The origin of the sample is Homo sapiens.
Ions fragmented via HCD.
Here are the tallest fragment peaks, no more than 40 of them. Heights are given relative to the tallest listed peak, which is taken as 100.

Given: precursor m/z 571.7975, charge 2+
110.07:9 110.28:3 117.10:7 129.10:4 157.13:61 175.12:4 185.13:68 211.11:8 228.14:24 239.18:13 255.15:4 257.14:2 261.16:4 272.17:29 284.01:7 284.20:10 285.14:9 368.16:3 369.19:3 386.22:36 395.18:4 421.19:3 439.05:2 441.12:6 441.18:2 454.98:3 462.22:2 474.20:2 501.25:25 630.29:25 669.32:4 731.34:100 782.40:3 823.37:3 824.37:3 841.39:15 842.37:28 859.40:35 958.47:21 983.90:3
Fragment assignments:
175.12: y1 +R
272.17: y2 +P
386.22: y3 +N
501.25: y4 +D
630.29: y5 +E
731.34: y6 +T
859.40: y7 +Q
958.47: y8 +V
185.13: b2 +AL
284.20: b3 +V
255.15: y2-NH3
369.19: y3-NH3
841.39: y7-H2O
842.37: y7-NH3
421.19: y7-H2O++
157.13: a2
228.14: int. VQ
Leading candidate: ALVQTEDNPR [0.99]
Theoretical neutral mass: 1141.5728 Da
Cleavages seen: 8 of 9
Taxon: Homo sapiens
Precursor neutral mass: 1141.580 Da
Order taken from the database: A1-L2